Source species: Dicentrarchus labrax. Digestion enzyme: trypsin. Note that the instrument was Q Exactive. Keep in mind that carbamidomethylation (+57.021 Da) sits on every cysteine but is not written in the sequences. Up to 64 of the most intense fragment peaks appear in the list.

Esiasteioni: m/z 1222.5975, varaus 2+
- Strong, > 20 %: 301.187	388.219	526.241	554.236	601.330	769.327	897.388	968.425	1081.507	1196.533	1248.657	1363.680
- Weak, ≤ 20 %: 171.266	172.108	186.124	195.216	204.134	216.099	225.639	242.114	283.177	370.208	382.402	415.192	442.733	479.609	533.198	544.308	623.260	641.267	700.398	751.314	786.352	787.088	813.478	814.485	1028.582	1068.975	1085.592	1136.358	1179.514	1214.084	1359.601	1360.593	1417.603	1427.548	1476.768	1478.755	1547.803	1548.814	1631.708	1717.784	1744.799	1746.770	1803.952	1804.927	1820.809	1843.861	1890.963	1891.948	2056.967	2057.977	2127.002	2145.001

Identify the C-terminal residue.
The residue is lysine (K).

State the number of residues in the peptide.
It contains 24 residues.

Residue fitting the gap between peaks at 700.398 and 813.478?
The residue matching the gap of 113.080 is leucine or isoleucine (L/I), residue mass 113.084.

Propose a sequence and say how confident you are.
[Gln->pyro-Glu]-QGTFHSQQALDYGSQLVGGVSPGK (very high, 99%)

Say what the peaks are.
186.12: y2-H2O, 204.13: y2, 216.10: int(SQ), 242.11: a3, 283.18: y3-H2O, 301.19: y3, 370.21: y4-H2O, 388.22: y4, 415.19: int(SQQA), 526.24: a5, 544.31: y6, 554.24: b5, 601.33: y7, 623.26: b6-H2O, 641.27: b6, 700.40: y8, 751.31: b7-H2O, 769.33: b7, 813.48: y9, 897.39: b8, 968.43: b9, 1028.58: y11, 1081.51: b10, 1085.59: y12, 1179.51: b11-NH3, 1196.53: b11, 1214.08: precursor-NH3^2, 1248.66: y13, 1359.60: b12, 1360.59: b12 isotope, 1363.68: y14, 1476.77: y15, 1547.80: y16, 1548.81: y16 isotope, 1631.71: b15, 1744.80: b16, 1843.86: b17, 1890.96: y19, 2056.97: b20

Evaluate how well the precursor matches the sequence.
Calculated m/z: 1222.5957; error: +1.5 ppm.

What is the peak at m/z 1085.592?
m/z 1085.592 corresponds to y12, i.e. the last 12 residues (GSQLVGGVSPGK), charge 1+.

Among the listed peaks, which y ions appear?
y2, y3, y4, y6, y7, y8, y9, y11, y12, y13, y14, y15, y16 and y19.